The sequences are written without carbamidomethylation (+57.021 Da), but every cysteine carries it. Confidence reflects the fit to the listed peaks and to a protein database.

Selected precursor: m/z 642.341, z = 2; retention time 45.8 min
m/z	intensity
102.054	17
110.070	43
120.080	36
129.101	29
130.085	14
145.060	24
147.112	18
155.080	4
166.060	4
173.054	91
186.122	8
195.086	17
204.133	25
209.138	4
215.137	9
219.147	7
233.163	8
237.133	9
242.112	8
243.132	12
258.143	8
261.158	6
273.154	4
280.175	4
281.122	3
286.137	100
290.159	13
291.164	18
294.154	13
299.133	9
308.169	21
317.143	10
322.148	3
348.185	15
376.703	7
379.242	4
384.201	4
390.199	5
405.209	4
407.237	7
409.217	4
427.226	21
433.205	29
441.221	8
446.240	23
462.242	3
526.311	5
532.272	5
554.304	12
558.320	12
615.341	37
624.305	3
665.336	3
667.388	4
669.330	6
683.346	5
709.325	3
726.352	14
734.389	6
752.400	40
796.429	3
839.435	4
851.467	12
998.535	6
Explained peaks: y1+ 147.11, y2+ 204.13, y3+ 291.16, y4+ 348.19, y6+ 558.32, y7+ 615.34, y8+ 752.40, y8++ 376.70, y9+ 851.47, y10+ 998.54, b1+ 173.05, b2+ 286.14, b3+ 433.21, b4+ 532.27, b5+ 669.33, b6+ 726.35, b7+ 839.44, y1-H2O+ 129.10, y1-NH3+ 130.09, y2-H2O+ 186.12, y3-H2O+ 273.15, y5-H2O+ 427.23, y8-H2O+ 734.39, a1+ 145.06, a2+ 258.14, a3+ 405.21, int. PG 155.08, int. HG 195.09, int. VH-CO 209.14, int. LF-CO 233.16, int. VH 237.13, int. PGS 242.11, int. LF 261.16, int. VHG 294.15, int. PGSG 299.13, int. HGL 308.17, int. FVH 384.20, int. VHGL 407.24, int. FVHG 441.22, E immonium 102.05, H immonium 110.07, F immonium 120.08
Proposed peptide: [Carbamyl]-ELFVHGLPGSGK (secure, 99%)
Theoretical neutral mass: 1282.6670 Da | Matched intensity: 84% | Observed mass: 1282.667 Da | Order taken from the database: none

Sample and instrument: Organism(s): Homo sapiens. Sample details: clinical group: histologically normal; time: adult; material: CD4+ T cells; extract: basic reversed-phase peptide fractionation; method: basic reversed-phase fractionation, LTQ Orbitrap Velos; fraction: 21. Proteolysis: trypsin. The data were collected using HCD fragmentation.